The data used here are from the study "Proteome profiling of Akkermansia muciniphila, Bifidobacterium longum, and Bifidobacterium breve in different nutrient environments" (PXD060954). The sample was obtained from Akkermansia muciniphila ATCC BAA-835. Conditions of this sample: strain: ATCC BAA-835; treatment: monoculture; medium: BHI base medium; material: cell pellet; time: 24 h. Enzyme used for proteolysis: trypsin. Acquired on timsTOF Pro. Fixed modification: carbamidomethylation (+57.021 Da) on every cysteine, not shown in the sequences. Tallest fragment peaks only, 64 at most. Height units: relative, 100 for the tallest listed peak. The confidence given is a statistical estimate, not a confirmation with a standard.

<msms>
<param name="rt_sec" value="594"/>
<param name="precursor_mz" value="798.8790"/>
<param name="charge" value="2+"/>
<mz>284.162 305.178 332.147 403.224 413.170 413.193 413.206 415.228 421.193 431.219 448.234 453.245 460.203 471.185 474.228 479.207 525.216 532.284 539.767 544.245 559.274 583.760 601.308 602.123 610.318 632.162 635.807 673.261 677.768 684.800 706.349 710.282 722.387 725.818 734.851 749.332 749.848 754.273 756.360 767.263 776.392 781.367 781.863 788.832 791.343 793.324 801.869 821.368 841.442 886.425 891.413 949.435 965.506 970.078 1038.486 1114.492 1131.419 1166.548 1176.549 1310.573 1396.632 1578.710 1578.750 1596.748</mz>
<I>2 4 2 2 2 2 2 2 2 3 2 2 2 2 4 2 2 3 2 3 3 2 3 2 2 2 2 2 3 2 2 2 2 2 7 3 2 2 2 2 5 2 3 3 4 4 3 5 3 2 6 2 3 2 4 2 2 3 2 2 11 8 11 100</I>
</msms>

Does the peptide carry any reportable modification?
No modification to report.

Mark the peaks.
b3-18 (284.162) | y3 (305.178) | b4-18 (413.206) | y4-18 (415.228) | b4 (431.219) | b5 (559.274) | b6 (706.349) | y14^2 (749.332) | y8 (776.392) | b7 (821.368) | y9 (891.413) | y10 (1038.486) | y11 (1166.548) | y13 (1396.632) | precursor (1596.748)

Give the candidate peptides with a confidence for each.
1. VTTEQFDASNAQTGK | 0.99

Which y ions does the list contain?
y3, y8, y9, y10, y11, y13 and y14.